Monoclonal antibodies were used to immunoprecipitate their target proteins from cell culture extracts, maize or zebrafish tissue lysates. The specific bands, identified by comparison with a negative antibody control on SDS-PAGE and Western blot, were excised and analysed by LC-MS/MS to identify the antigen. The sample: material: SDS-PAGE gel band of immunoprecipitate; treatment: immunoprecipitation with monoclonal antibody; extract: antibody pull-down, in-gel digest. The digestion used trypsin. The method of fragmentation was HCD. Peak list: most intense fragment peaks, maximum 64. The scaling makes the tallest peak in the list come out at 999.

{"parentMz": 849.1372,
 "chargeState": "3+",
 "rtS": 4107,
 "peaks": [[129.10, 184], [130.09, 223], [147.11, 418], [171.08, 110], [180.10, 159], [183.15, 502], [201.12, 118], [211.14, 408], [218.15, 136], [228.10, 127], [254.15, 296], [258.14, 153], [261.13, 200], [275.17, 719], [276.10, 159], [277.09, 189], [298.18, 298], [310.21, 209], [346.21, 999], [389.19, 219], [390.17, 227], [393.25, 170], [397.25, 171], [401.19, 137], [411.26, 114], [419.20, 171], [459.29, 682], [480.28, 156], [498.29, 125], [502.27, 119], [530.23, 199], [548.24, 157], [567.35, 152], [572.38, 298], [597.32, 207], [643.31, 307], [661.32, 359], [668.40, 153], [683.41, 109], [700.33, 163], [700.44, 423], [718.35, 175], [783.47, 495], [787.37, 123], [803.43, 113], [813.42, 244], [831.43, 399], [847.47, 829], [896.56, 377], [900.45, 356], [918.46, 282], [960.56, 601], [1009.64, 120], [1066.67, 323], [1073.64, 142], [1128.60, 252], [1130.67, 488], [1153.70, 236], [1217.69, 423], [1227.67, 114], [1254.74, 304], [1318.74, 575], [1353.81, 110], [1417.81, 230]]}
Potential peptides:
#1 GTLM[Oxidation]ELGISPIVTSGLIM[Oxidation]QLLAGAK - secure
Modifications: oxidation on M4 and oxidation on M18
Formula: C112H197N27O35S2
Theoretical neutral mass: 2544.3907 Da
Precursor error: -0.4 ppm
Intensity explained: 94%
Neutral mass: 2544.390 Da
Residues whose order the peaks leave open: G1-M4, P10-I11
Marked peaks: {"y4": 346.21, "y8": 847.47, "y3": 275.17, "y5": 459.29, "y9": 960.56, "y13": 1318.74, "int PI-CO": 183.15, "y8-CH4SO": 783.47, "y11": 1130.67, "y7": 700.44, "y12": 1217.69, "y1": 147.11, "int PI": 211.14, "b8": 831.43, "y9-CH4SO": 896.56, "b6": 661.32, "b9-H2O": 900.45, "y11-CH4SO": 1066.67, "b6-H2O": 643.31, "y13-CH4SO": 1254.74, "y6": 572.38, "int ISP": 298.18, "b3-H2O": 254.15, "b9": 918.46, "b11": 1128.60, "b8-H2O": 813.42, "y12-CH4SO": 1153.70, "y14": 1417.81, "int LM[Oxidation]E": 390.17, "y1-NH3": 130.09, "int IM[Oxidation]Q": 389.19, "int PIV": 310.21, "b6-CH4SO": 597.32, "int LM[Oxidation]": 261.13, "b5-H2O": 530.23, "int M[Oxidation]E": 277.09, "y1-H2O": 129.10, "b7": 718.35, "int SPIV": 397.25, "b4": 419.20, "b7-H2O": 700.33, "int M[Oxidation]Q": 276.10, "b5": 548.24, "y3-NH3": 258.14, "y10": 1073.64, "b4-H2O": 401.19, "y2": 218.15, "int PIVTS": 498.29, "y10-CH4SO": 1009.64, "int LIM[Oxidation]Q": 502.27, "y2-NH3": 201.12, "int ISPI": 411.26, "b12": 1227.67, "a8": 803.43, "y14-CH4SO": 1353.81, "y7-NH3": 683.41}